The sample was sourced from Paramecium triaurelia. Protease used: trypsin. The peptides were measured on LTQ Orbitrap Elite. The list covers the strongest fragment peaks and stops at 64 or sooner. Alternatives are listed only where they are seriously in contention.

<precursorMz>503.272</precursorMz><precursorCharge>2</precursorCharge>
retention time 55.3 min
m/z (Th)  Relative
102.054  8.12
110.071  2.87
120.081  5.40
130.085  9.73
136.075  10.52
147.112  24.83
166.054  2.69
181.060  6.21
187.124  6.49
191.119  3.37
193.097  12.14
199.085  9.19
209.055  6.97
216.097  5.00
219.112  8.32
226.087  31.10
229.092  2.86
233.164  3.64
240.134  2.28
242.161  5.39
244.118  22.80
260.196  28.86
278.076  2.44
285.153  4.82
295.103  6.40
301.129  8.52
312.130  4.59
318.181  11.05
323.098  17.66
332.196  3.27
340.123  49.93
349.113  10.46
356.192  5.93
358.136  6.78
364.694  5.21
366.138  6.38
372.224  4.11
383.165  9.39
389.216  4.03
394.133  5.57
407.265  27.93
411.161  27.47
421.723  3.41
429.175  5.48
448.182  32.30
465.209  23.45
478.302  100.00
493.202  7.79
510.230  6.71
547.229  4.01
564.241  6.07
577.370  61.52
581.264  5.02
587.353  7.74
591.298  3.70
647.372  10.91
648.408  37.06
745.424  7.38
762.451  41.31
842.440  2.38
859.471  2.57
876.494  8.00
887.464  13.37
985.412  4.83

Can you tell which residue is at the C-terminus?
Lysine [K].

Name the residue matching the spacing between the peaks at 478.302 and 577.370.
The spacing of 99.068 matches valine (V), whose residue mass is 99.068.

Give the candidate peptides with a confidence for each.
#1 ENNAVAFIK | 0.99

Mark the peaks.
a1 (102.054) | imm(F) (120.081) | y1-NH3 (130.085) | y1 (147.112) | internal AF-CO (191.119) | a2 (216.097) | internal AF (219.112) | internal NN (229.092) | y2 (260.196) | internal VAF (318.181) | internal AFI (332.196) | b3-H2O (340.123) | internal NAVA (356.192) | b3 (358.136) | internal AVAF (389.216) | y3 (407.265) | b4-H2O (411.161) | b4 (429.175) | y4 (478.302) | b5-H2O (510.230) | y5 (577.370) | b6-H2O (581.264) | y6 (648.408) | y7-NH3 (745.424) | y7 (762.451) | y8-NH3 (859.471) | y8 (876.494)

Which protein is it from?
Uncharacterized protein (POCTA_138.1.T0090058, A0A8S1SCR8, Paramecium octaurelia), residues 2124 to 2132 (not unique: other genes encoding it, 1).

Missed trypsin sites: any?
None were missed.